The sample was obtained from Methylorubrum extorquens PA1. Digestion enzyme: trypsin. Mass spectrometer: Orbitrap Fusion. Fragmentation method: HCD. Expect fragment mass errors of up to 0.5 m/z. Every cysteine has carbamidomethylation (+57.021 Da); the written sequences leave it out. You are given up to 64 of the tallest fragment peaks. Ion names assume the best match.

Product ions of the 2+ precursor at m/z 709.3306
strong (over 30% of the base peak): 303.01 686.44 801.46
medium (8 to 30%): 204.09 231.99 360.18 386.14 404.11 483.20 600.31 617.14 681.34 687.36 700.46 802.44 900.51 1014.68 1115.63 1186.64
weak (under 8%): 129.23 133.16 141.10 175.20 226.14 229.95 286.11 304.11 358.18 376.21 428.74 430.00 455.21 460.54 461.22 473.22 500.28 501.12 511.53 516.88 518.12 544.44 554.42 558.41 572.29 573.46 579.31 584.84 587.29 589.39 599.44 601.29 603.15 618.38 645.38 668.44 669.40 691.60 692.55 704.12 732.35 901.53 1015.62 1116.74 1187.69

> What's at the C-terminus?
The residue is arginine (R).

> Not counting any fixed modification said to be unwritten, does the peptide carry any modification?
No.

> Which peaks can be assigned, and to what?
175.20 y(1), 360.18 y(3), 461.22 y(4), 686.44 y(6), 801.46 y(7), 900.51 y(8), 1014.68 y(9), 1186.64 y(11), 231.99 b(2), 404.11 b(4), 518.12 b(5), 617.14 b(6), 732.35 b(7), 572.29 y(5)-NH3, 668.44 y(6)-H2O, 669.40 y(6)-NH3, 386.14 b(4)-H2O, 500.28 b(5)-H2O, 501.12 b(5)-NH3, 600.31 b(6)-NH3, 133.16 a(1), 204.09 a(2), 376.21 a(4), 303.01 b(3) or y(2), 1115.63 y(10) or b(11), 700.46 precursor-H2O++, 601.29 b(6)-NH3 13C, 687.36 y(6) 13C, 802.44 y(7) 13C, 901.53 y(8) 13C, 1015.62 y(9) 13C, 1187.69 y(11) 13C

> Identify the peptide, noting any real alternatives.
CAATNVDPQTGQR (confident)

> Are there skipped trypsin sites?
It has none.